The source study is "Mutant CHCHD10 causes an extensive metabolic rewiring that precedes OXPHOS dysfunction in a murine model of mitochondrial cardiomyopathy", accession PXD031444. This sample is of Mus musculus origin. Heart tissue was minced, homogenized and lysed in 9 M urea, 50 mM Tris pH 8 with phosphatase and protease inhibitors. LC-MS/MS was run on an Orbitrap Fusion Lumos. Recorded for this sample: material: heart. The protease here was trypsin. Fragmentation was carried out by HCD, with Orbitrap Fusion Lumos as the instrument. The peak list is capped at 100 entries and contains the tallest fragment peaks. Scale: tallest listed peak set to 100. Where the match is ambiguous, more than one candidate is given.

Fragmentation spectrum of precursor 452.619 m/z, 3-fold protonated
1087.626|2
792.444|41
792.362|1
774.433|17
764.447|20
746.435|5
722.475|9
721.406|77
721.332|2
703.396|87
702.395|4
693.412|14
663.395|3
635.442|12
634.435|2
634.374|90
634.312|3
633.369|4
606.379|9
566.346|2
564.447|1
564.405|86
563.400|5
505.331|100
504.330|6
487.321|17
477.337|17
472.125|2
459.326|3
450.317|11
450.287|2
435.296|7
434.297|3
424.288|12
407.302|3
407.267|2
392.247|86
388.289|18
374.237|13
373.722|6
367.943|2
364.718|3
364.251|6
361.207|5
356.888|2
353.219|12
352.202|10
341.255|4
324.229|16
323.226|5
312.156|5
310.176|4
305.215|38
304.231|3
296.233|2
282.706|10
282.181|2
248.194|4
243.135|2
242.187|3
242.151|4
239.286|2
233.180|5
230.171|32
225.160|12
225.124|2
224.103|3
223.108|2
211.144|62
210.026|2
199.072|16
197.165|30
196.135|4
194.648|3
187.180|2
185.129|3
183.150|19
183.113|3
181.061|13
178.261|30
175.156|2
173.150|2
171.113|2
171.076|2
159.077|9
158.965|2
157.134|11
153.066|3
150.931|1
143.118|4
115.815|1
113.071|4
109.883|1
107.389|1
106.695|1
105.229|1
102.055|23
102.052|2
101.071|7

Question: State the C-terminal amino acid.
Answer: K, lysine.

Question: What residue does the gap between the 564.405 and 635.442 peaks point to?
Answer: Difference 71.037, in line with alanine (A) (residue mass 71.037).

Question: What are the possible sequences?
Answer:
#1 [TMTpro]-SLESALK[TMTpro] (probable)

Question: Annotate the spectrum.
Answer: y2 +LK[TMTpro] at 564.405, y2^2+ at 282.706, y3 +A at 635.442, y4 +S at 722.475, b1 +[TMTpro]-S at 392.247, b2 +L at 505.331, b3 +E at 634.374, b4 +S at 721.406, b5 +A at 792.444, y1-17 at 434.297, b2-18 at 487.321, b4-18 at 703.396, b5-18 at 774.433, a1 at 364.251, a2 at 477.337, a3 at 606.379, a4 at 693.412, a5 at 764.447, internal AL-28 at 157.134, internal SA at 159.077, internal AL at 185.129, internal LE-18 at 225.124, internal LE at 243.135, imm E at 102.055, intact tag at 305.215

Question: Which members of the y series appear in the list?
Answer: y2, y3 and y4.

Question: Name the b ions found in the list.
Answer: b1, b2, b3, b4 and b5.

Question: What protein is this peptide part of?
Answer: Actin-related protein 2/3 complex subunit 1B (Arpc1b, Q9WV32), residues 361 to 367; the same sequence is also encoded elsewhere (other genes: 1).